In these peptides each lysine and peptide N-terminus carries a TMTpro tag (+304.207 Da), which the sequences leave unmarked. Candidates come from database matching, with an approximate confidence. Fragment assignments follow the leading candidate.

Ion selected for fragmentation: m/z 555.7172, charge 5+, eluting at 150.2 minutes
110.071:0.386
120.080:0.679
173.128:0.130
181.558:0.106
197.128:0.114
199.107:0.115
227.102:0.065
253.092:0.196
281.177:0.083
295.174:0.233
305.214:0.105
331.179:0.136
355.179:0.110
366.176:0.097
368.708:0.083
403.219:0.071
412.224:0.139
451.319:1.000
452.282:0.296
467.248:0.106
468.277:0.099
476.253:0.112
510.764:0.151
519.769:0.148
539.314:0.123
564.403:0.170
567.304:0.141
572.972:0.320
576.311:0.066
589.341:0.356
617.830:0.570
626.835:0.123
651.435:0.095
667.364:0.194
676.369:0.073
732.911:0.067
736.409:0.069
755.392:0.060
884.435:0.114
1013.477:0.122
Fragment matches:
451.319 y1 +K
564.403 y2 +L
651.435 y3 +S
452.282 b1 +F
589.341 b2 +H
295.174 b2++
736.409 b3 +F
368.708 b3++
412.224 b4++ +S
476.253 b5++ +Q
519.769 b6++ +S
576.311 b7++ +L
626.835 b8++ +T
676.369 b9++ +V
732.911 b10++ +I
572.972 b12+++ +HD
403.219 b4-H2O++
467.248 b5-H2O++
510.764 b6-H2O++
567.304 b7-H2O++
617.830 b8-H2O++
667.364 b9-H2O++
253.092 int HD
366.176 int IHD
110.071 immonium H
120.080 immonium F
305.214 tag ion
ID: FHFSQSLTVIHDFLFSLK (prob. 99%)
Modifications: only the fixed ones | Matched intensity: 81% | Bond coverage: 14 of 17 | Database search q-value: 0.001 | Species: Homo sapiens | Observed mass: 2773.550 Da

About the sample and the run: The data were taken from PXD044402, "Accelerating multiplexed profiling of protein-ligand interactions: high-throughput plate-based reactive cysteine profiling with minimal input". Sample origin: Homo sapiens. The proteins underwent trypsin digestion. Instrument: Orbitrap Eclipse; fragmentation: HCD.